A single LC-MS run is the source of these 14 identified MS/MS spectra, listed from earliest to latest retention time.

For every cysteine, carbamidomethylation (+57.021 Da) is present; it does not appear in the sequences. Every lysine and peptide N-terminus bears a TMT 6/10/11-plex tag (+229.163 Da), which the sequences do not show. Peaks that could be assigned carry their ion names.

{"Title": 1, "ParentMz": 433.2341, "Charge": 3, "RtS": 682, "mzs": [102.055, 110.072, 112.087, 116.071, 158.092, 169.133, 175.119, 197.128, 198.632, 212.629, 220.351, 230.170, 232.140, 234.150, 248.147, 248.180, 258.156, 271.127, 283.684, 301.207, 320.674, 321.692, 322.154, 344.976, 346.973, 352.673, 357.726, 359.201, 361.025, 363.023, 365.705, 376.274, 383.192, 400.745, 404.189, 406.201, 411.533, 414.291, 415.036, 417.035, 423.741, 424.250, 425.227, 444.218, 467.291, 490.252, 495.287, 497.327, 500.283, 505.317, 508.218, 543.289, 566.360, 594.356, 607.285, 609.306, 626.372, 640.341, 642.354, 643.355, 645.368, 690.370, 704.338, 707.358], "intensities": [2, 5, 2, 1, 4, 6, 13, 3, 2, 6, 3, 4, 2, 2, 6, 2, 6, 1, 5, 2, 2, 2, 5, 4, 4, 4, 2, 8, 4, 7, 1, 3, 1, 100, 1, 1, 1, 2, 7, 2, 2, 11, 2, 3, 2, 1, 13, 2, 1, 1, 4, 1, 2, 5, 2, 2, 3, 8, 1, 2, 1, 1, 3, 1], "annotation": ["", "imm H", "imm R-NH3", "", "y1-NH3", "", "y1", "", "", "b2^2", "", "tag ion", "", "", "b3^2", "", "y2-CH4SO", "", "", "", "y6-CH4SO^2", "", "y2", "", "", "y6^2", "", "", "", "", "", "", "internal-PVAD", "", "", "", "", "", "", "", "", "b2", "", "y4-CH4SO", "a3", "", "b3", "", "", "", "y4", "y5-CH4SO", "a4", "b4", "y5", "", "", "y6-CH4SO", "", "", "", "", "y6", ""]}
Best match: GHAVPVADM[Oxidation]R (firm)
Molecular formula: C52[13C]4H93N16[15N]O16S; Calculated monoisotopic mass: 1296.6811 Da; Backbone bonds with an ion: 7 of 9; Species: Oceanidesulfovibrio marinus; Neutral mass: 1296.680 Da

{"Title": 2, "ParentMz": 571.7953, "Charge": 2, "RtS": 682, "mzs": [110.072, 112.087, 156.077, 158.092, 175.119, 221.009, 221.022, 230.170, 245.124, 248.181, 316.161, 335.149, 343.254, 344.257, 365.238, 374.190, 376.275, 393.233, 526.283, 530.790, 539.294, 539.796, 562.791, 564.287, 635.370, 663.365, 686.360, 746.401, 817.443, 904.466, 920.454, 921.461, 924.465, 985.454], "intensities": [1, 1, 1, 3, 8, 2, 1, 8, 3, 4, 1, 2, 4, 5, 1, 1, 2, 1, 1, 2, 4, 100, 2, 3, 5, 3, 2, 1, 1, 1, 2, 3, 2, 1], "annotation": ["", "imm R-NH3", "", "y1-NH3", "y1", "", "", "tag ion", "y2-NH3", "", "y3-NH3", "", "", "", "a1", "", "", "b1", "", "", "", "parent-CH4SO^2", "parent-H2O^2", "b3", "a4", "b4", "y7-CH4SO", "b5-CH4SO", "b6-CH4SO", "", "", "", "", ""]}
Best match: YGNVM[Oxidation]ASR (good)
Molecular formula: C45[13C]4H80N13[15N]O15S; Calculated monoisotopic mass: 1141.5753 Da; Backbone bonds with an ion: 4 of 7; Neutral mass: 1141.576 Da

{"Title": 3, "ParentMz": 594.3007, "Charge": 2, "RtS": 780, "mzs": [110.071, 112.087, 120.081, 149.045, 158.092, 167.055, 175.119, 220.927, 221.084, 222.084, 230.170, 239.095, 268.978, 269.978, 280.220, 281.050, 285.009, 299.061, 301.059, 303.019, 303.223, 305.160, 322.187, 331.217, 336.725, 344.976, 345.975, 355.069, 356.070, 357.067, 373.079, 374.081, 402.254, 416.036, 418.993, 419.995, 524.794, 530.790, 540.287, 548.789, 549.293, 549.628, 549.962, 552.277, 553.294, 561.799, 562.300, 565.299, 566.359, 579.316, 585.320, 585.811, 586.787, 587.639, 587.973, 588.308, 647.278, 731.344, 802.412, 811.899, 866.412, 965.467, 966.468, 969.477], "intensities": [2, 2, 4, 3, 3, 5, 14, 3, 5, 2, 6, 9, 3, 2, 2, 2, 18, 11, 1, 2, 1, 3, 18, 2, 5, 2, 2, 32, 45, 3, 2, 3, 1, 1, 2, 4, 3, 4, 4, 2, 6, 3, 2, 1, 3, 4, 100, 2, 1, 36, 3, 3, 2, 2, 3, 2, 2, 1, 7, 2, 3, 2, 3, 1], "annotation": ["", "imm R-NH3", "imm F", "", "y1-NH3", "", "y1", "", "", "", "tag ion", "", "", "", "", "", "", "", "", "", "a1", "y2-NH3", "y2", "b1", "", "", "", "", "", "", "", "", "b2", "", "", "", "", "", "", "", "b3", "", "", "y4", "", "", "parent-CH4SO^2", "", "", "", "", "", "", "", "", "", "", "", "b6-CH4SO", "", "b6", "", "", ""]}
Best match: TAM[Oxidation]STEFR (good)
Molecular formula: C47[13C]4H83N12[15N]O17S; Calculated monoisotopic mass: 1186.5855 Da; Backbone bonds with an ion: 6 of 7; Species: Oceanidesulfovibrio marinus; Neutral mass: 1186.587 Da

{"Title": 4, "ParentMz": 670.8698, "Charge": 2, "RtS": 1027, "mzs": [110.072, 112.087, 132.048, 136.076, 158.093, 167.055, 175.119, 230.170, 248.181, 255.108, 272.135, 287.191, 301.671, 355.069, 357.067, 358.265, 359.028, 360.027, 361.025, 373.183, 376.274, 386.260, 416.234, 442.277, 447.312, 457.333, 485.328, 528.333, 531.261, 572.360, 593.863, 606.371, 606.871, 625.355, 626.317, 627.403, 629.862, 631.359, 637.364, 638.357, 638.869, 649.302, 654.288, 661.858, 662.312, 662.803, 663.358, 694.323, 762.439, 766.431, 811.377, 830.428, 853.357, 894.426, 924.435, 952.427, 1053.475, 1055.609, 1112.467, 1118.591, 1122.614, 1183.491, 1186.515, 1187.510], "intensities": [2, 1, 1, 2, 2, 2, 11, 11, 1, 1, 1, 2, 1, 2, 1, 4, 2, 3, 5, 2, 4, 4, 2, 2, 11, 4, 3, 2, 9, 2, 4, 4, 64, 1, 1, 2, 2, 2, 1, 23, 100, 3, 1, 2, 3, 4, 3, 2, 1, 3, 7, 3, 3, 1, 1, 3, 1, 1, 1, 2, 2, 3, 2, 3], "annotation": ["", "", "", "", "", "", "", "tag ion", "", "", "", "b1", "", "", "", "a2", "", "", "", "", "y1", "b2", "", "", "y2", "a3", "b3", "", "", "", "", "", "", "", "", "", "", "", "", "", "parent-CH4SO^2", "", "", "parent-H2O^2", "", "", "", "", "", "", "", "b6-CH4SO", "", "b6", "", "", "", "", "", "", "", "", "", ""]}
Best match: GVVM[Oxidation]M[Oxidation]DAK (good)
Molecular formula: C51[13C]8H103N11[15N]2O17S2; Calculated monoisotopic mass: 1339.7245 Da; Backbone bonds with an ion: 5 of 7; Species: Oceanidesulfovibrio marinus; Neutral mass: 1339.725 Da

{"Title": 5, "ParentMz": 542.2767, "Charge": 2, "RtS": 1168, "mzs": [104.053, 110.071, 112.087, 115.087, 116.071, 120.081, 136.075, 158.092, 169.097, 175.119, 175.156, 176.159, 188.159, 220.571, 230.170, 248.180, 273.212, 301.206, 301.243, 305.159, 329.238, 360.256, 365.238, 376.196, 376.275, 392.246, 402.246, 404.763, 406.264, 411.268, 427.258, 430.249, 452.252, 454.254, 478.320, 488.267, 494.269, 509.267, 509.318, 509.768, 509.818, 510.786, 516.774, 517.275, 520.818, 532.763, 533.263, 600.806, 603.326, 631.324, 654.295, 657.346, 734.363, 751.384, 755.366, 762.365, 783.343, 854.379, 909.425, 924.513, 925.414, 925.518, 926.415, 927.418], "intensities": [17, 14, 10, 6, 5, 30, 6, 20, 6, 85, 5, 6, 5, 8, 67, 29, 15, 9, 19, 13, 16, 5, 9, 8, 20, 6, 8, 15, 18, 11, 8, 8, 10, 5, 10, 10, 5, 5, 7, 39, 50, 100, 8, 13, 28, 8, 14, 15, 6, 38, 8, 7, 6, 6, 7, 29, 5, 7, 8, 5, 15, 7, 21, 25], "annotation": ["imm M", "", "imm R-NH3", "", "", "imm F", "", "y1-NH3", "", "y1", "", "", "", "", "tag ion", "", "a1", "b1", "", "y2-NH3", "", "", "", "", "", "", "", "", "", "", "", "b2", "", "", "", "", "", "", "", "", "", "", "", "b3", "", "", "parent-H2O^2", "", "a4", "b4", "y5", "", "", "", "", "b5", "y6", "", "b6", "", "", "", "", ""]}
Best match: AESNMFR (firm)
Molecular formula: C43[13C]4H75N12[15N]O14S; Calculated monoisotopic mass: 1082.5382 Da; Backbone bonds with an ion: 6 of 6; Neutral mass: 1082.539 Da

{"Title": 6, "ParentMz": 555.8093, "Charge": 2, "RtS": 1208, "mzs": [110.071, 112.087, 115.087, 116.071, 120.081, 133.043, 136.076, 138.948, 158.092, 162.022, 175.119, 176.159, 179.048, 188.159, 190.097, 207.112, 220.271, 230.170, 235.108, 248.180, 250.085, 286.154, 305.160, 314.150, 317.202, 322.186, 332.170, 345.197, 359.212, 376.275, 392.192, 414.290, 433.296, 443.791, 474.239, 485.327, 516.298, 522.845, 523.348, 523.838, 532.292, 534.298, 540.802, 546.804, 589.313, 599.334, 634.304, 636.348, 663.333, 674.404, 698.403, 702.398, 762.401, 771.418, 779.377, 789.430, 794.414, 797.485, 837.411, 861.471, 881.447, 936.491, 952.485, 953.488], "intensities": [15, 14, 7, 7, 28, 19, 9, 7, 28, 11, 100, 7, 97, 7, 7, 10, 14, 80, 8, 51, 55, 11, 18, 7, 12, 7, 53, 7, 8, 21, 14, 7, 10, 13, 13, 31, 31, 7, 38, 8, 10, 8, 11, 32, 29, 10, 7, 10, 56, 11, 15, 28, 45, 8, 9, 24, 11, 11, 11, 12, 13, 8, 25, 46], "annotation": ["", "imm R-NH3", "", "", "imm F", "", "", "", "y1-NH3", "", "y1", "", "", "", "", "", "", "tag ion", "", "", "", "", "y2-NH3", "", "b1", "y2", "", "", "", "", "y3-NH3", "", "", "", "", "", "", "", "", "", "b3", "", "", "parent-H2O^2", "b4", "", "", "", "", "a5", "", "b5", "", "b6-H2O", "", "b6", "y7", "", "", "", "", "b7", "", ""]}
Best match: SSQGISFR (firm)
Molecular formula: C45[13C]4H80N13[15N]O15; Calculated monoisotopic mass: 1109.6032 Da; Backbone bonds with an ion: 6 of 7; Neutral mass: 1109.604 Da

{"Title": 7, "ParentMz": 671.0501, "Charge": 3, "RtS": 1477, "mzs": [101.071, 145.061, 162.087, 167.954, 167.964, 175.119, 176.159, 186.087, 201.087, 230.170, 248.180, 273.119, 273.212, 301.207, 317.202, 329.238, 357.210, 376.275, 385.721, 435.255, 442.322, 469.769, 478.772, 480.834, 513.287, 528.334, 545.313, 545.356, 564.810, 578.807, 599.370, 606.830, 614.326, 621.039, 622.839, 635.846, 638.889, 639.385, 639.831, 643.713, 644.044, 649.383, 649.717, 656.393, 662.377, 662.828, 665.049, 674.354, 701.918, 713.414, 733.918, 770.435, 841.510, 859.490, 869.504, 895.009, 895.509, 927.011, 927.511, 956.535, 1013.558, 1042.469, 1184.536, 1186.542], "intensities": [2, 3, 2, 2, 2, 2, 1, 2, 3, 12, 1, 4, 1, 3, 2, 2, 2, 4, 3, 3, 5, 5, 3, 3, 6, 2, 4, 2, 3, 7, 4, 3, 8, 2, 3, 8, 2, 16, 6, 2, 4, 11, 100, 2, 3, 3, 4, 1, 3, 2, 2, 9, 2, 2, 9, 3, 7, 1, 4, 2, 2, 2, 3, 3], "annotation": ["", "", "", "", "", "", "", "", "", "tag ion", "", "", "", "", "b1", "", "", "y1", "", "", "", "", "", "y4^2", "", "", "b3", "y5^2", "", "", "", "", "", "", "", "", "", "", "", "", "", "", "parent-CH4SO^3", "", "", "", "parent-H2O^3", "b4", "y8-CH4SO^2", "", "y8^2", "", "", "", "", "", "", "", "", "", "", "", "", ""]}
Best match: SIDEM[Oxidation]TENLKK (good)
Molecular formula: C78[13C]12H154N17[15N]3O28S; Calculated monoisotopic mass: 2010.1276 Da; Backbone bonds with an ion: 6 of 10; Neutral mass: 2010.128 Da

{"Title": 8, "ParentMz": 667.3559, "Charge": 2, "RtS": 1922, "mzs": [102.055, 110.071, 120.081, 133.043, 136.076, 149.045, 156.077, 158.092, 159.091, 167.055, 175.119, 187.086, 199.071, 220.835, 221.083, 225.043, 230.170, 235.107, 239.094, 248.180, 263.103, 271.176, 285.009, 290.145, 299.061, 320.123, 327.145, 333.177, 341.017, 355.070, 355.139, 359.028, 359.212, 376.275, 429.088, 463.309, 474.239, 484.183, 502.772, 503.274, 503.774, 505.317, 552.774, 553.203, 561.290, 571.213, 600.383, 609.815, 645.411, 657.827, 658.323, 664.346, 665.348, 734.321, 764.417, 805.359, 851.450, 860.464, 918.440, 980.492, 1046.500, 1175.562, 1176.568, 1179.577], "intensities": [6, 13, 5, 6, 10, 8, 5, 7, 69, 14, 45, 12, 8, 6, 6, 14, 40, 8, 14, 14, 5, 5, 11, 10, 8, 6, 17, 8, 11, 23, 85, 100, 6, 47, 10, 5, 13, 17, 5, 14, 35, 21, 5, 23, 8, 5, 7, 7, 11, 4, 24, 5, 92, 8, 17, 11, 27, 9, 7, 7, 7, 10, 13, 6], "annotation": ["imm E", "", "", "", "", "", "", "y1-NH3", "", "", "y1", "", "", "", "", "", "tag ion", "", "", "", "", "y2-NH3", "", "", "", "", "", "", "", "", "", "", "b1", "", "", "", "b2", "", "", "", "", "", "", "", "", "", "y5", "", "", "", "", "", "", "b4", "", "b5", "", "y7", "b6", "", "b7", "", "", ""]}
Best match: EDMEALQLR (good)
Molecular formula: C53[13C]4H97N14[15N]O19S; Calculated monoisotopic mass: 1332.6910 Da; Backbone bonds with an ion: 7 of 8; Neutral mass: 1332.697 Da

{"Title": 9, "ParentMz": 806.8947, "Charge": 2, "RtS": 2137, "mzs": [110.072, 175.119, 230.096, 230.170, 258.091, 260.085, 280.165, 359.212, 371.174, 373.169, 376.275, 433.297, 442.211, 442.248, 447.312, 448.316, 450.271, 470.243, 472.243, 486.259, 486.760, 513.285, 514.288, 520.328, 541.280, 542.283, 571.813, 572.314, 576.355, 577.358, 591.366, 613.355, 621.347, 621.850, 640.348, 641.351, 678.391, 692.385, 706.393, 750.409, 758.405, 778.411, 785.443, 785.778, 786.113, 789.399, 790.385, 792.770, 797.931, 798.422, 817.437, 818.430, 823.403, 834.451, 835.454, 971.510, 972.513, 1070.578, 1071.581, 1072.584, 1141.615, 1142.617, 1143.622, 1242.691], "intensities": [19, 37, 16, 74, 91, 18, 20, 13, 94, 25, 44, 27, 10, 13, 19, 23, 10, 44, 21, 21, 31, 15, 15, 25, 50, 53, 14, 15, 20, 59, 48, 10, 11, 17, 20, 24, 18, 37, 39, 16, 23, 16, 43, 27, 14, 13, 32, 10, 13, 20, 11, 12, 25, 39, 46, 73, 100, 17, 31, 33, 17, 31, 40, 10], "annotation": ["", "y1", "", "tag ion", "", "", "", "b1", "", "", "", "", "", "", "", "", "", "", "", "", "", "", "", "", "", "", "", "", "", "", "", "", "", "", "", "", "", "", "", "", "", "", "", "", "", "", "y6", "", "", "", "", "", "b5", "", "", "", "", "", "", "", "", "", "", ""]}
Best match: ESVYDLSWNDR (good)
Molecular formula: C68[13C]4H106N17[15N]O24; Calculated monoisotopic mass: 1611.7732 Da; Backbone bonds with an ion: 3 of 10; Species: Oceanidesulfovibrio marinus; Neutral mass: 1611.775 Da

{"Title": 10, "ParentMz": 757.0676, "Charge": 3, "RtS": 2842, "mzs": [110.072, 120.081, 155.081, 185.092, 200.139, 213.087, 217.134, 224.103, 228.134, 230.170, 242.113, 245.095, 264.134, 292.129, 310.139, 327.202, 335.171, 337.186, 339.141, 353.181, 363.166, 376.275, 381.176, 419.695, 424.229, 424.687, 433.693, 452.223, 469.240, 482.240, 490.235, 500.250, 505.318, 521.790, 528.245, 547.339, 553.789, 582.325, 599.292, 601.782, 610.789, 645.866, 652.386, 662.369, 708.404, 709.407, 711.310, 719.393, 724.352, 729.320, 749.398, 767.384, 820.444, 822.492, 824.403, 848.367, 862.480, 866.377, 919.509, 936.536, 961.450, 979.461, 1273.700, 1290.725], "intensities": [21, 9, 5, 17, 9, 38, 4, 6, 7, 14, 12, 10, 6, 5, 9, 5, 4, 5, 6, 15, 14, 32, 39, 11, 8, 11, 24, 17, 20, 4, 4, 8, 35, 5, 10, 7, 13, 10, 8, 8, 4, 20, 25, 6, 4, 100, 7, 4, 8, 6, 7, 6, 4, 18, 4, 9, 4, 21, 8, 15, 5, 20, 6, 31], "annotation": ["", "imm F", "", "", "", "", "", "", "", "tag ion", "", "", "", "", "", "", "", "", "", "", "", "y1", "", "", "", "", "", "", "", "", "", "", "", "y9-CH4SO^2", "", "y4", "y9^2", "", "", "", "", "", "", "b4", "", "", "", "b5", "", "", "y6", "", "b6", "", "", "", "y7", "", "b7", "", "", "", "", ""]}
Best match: M[Oxidation]ITAGTVPFPM[Oxidation]LSDGGGK (good)
Molecular formula: C94[13C]8H167N21[15N]2O30S2; Calculated monoisotopic mass: 2268.1900 Da; Backbone bonds with an ion: 9 of 17; Species: Oceanidesulfovibrio marinus; Neutral mass: 2268.181 Da

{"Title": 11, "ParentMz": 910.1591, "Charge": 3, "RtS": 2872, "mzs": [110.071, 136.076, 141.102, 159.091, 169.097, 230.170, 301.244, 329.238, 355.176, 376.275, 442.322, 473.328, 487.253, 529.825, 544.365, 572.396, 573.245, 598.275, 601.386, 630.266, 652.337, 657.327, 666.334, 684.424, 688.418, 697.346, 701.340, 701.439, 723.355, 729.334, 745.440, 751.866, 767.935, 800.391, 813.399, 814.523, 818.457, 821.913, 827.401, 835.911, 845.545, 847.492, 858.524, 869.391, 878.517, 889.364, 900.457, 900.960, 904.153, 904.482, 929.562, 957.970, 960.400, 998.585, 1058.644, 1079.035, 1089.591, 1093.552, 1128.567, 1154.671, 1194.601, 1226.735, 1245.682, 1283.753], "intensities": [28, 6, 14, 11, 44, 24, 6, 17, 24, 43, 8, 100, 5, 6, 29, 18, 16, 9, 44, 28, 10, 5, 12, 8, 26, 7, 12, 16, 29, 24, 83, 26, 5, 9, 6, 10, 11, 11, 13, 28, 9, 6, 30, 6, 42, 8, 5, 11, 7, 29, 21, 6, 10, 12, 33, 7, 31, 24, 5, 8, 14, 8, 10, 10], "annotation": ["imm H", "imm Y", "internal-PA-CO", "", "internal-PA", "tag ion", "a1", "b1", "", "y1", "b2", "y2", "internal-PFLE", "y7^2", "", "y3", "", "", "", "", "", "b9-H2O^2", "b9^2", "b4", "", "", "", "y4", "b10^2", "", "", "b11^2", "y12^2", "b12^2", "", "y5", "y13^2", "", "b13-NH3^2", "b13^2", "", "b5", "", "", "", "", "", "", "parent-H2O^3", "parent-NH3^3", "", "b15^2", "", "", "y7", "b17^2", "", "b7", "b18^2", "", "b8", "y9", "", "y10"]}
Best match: VINQYMDTHNGPAPFLEVPK (firm)
Molecular formula: C119[13C]8H196N28[15N]2O34S; Calculated monoisotopic mass: 2727.4460 Da; Backbone bonds with an ion: 16 of 19; Species: Oceanidesulfovibrio marinus; Neutral mass: 2727.455 Da

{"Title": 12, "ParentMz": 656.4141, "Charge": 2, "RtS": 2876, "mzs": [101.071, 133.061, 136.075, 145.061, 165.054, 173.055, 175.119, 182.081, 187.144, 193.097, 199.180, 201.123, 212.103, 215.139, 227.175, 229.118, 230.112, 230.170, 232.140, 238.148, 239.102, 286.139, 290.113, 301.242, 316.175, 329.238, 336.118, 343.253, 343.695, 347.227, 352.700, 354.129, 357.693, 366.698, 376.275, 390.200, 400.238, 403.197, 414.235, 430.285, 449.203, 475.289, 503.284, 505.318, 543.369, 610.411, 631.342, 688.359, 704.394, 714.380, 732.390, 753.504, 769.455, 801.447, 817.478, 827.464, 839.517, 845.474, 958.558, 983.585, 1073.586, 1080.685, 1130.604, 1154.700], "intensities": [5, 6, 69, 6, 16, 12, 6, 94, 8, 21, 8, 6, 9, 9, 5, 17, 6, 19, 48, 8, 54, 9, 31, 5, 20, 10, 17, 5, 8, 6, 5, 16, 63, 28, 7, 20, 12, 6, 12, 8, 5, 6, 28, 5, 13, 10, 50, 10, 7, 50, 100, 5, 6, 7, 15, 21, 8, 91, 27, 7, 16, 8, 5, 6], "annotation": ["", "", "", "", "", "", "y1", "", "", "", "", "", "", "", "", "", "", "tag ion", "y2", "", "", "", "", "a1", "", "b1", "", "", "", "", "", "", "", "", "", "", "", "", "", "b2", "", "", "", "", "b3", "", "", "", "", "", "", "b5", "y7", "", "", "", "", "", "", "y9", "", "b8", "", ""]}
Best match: VTLPIIVDGR (good)
Molecular formula: C57[13C]4H107N14[15N]O16; Calculated monoisotopic mass: 1310.8125 Da; Backbone bonds with an ion: 6 of 9; Neutral mass: 1310.814 Da

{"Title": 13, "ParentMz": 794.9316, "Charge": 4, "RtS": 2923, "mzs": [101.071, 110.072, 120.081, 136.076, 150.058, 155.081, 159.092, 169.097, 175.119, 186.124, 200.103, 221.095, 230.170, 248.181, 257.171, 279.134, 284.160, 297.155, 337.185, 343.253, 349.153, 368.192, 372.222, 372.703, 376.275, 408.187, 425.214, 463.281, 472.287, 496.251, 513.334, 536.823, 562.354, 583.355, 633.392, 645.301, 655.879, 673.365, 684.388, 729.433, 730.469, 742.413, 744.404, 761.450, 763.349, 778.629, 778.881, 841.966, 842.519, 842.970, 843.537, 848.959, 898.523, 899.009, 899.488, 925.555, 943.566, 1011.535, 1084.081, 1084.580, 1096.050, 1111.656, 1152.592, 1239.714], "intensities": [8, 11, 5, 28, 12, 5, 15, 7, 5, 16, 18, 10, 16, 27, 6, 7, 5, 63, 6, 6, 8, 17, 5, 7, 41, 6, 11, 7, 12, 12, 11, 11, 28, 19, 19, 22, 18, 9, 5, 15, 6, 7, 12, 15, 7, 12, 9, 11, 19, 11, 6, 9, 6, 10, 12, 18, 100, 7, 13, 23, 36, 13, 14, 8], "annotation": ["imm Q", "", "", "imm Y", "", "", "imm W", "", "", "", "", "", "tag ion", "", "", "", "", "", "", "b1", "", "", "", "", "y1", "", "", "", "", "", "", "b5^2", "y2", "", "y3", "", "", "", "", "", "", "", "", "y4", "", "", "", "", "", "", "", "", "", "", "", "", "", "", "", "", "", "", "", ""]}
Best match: LENEKPQGQTVNYDDLIQAWK (good)
Molecular formula: C134[13C]12H229N32[15N]3O43; Calculated monoisotopic mass: 3175.7122 Da; Backbone bonds with an ion: 6 of 20; Neutral mass: 3175.697 Da

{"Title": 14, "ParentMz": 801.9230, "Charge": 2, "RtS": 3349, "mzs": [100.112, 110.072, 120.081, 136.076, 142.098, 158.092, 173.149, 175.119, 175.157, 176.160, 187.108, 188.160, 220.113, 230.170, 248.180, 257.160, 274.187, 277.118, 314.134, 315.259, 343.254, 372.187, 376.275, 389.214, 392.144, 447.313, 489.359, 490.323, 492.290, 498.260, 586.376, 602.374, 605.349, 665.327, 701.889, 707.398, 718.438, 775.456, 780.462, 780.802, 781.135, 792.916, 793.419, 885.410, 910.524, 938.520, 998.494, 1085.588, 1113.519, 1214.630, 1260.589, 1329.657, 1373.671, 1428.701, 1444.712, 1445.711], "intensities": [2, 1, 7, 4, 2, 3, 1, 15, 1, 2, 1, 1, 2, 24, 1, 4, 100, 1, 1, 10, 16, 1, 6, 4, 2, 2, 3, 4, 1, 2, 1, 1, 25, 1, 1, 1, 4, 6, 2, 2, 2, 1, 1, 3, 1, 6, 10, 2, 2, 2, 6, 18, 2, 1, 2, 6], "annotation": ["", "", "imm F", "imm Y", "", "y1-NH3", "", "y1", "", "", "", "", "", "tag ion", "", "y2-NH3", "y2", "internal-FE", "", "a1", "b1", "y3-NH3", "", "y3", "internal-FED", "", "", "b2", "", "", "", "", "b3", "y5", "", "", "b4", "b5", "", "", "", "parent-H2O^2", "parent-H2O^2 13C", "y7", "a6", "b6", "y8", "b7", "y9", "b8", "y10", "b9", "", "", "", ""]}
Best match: IFDLGYFEDVR (firm)
Molecular formula: C73[13C]4H112N15[15N]O21; Calculated monoisotopic mass: 1601.8292 Da; Backbone bonds with an ion: 10 of 10; Species: Oceanidesulfovibrio marinus; Neutral mass: 1601.831 Da

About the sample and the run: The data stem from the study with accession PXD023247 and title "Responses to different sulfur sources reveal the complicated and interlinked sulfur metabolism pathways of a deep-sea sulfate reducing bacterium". The sample under study is from Oceanidesulfovibrio marinus. Experimental condition: run type: fraction series; strain: CS1; material: cells. Peptides were generated by digestion with trypsin. The instrument was Q Exactive Plus, and the fragmentation method was HCD.